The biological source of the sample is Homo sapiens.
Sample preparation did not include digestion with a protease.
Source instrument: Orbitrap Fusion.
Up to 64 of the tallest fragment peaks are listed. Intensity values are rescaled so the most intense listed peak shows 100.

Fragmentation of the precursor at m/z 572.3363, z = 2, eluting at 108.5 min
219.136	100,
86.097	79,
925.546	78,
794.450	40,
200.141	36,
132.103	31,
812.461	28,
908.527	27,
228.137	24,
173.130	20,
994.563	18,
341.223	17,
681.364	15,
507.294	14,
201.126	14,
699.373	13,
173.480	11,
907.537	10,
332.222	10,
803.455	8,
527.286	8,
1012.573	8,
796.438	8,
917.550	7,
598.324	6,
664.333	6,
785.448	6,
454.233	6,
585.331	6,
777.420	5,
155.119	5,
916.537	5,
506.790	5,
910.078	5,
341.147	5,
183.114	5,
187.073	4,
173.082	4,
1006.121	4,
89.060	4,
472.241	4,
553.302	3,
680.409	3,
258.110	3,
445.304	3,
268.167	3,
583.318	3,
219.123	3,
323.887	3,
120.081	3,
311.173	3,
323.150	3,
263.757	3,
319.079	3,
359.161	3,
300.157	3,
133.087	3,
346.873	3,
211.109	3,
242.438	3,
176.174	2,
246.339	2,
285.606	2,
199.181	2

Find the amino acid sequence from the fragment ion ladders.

The precursor ion at m/z 572.3363 carries charge 2+, so its neutral mass is 1142.658 Da.

The y ladder begins at 19.018 (water plus a proton) and is read from the C-terminus:
y1 132.103: +113.085 = L/I
y2 219.136: +87.033 = S
y3 332.222: +113.086 = L/I
y4 445.304: +113.082 = L/I
y? 803.455: +358.151 = an open gap
y? 916.537: +113.082 = L/I
The last y ion falls 227.13 short of MH+, which corresponds to a mass that would fit A + R, or L/I + N, or Q + V

We read the b series from the N-terminus, starting from a proton (1.007):
b2 228.137: +227.130 = a mass that would fit A + R, or L/I + N, or Q + V
b3 341.223: +113.086 = L/I
b? 527.286: +186.063 = a mass that would fit W, or A + D, or E + G
b? 598.324: +71.038 = A
b? 699.373: +101.049 = T
b? 812.461: +113.088 = L/I
b? 925.546: +113.085 = L/I
b? 1012.573: +87.027 = S
Step from the last b ion to MH+ less water: 113.08 = L/I

Together the steps give (227.130 Da)L(186.063 Da)ATLLSL, with each open stretch written as its mass. I and L are not distinguished.

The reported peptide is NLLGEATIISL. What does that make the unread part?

NL weighs 227.127, for the gap of 227.130.
GE weighs 186.064, for the gap of 186.063.
The peptide's calculated mass is 1142.655 Da.

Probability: 99%
Ion assignments: 86.097 is L/I immonium, 132.103 is y1, 187.073 is GE internal, 200.141 is a2, 201.126 is y2-H2O, 211.109 is b2-NH3, 219.136 is y2, 228.137 is b2, 258.110 is GEA internal, 300.157 is LGE internal, 332.222 is y3, 341.223 is b3, 359.161 is GEAT internal, 445.304 is y4, 527.286 is b5, 598.324 is b6, 681.364 is b7-H2O, 699.373 is b7, 785.448 is y8-H2O, 794.450 is b8-H2O, 803.455 is y8, 812.461 is b8, 907.537 is b9-H2O, 908.527 is b9-NH3, 916.537 is y9, 925.546 is b9, 994.563 is b10-H2O, 1012.573 is b10